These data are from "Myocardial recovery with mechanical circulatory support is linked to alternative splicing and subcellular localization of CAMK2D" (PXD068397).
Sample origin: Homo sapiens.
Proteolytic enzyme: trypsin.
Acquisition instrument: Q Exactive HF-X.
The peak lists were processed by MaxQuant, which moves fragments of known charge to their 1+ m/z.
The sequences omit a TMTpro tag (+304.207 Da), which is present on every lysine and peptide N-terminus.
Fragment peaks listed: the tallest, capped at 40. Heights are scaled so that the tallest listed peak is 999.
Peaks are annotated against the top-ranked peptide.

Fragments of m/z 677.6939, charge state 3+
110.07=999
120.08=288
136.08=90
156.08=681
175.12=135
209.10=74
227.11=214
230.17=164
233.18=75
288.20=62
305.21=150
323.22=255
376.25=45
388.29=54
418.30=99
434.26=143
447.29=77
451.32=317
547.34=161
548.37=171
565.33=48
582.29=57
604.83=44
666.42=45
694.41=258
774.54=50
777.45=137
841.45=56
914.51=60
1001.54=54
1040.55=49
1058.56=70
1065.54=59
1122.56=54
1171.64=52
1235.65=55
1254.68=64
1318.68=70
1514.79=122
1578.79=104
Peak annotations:
| m/z | ion |
|---|---|
| 110.07 | Imm-H |
| 120.08 | Imm-F |
| 156.08 | y1 |
| 209.10 | y2-H2O |
| 227.11 | y2 |
| 305.21 | tag ion |
| 434.26 | b1 |
| 547.34 | b2 |
| 666.42 | a3 |
| 694.41 | b3 |
| 777.45 | b4-CH4SO |
| 841.45 | b4 |
| 914.51 | b5-CH4SO |
| 1001.54 | b6-CH4SO |
| 1058.56 | b7-CH4SO |
| 1065.54 | b6 |
| 1122.56 | b7 |
| 1171.64 | b8-CH4SO |
| 1235.65 | b8 |
| 1318.68 | b9-H2O |
| 1514.79 | b11-CH4SO |
| 1578.79 | b11 |
Putative IDs:
1) EIFM[Oxidation]HSGLTQNLLAH: 99%
Intensity explained: 68%; Backbone bonds with an ion: 10 of 14; Organism: Homo sapiens; Neutral mass: 2030.060 Da; Peptide ends: one end was not made by the enzyme